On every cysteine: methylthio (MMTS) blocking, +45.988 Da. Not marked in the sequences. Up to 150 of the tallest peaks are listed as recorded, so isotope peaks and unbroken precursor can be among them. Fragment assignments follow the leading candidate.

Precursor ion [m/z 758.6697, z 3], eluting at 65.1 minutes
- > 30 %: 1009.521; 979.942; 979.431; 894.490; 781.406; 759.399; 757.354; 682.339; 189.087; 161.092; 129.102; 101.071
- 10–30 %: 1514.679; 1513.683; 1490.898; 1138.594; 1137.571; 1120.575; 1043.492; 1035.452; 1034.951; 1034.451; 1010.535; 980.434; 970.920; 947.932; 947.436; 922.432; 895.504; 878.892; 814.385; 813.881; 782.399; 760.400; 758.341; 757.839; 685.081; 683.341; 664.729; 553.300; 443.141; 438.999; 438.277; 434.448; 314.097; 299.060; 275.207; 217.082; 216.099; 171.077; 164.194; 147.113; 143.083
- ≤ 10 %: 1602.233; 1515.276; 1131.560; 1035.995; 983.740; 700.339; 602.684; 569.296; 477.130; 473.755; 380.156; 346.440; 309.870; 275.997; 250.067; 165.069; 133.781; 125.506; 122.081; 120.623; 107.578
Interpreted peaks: y1+ +K at 147.11 | y2+ +K at 275.21 | y3+ +Y at 438.28 | y4+ +D at 553.30 | y5+ +E at 682.34 | y6+ +V at 781.41 | y7+ +L at 894.49 | y8+ +D at 1009.52 | y9+ +Q at 1137.57 | y9++ at 569.30 | y12+ +N[Deamidated]NM[Oxidation] at 1513.68 | y13++ +L at 813.88 | y16++ +N[Deamidated]SE at 979.43 | b2+ +TS at 189.09 | y1-H2O+ at 129.10 | y16-CH4SO++ at 947.44 | y16-NH3++ at 970.92 | y17-H2O++ at 1034.45 | y17-NH3++ at 1034.95 | b2-H2O+ at 171.08 | a2+ at 161.09 | internal-SQ at 216.10 | internal-SE at 217.08 | immonium Q at 101.07 | y5+ iso1 at 683.34 | y13++ iso1 at 814.39 | y16-CH4SO++ iso1 at 947.93 | y16++ iso1 at 979.94 | y17-NH3++ iso1 at 1035.45 | y12+ iso1 at 1514.68
Proposed peptide: TSQN[Deamidated]SELN[Deamidated]NM[Oxidation]QDLVEDYKK - 0.40 or TSQN[Deamidated]SELNN[Deamidated]M[Oxidation]QDLVEDYKK - 0.20 or TSQNSELN[Deamidated]N[Deamidated]M[Oxidation]QDLVEDYKK - 0.20
The doubt is over which residue is modified.
Organism: Homo sapiens

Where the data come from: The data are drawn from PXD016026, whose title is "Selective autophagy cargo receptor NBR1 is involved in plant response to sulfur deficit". Species: Arabidopsis thaliana. Tandem affinity purification from shoots or roots; acetone precipitation, TCEP reduction, MMTS blocking, trypsin digestion; nanoAcquity UPLC, 180 min gradient, LTQ Orbitrap Velos, data-dependent MS2, m/z 300-2000. Sample details: treatment: sulfur sufficient. Protein cleavage by trypsin. The peptide ions were fragmented by HCD; the mass spectrometer was LTQ Orbitrap Velos.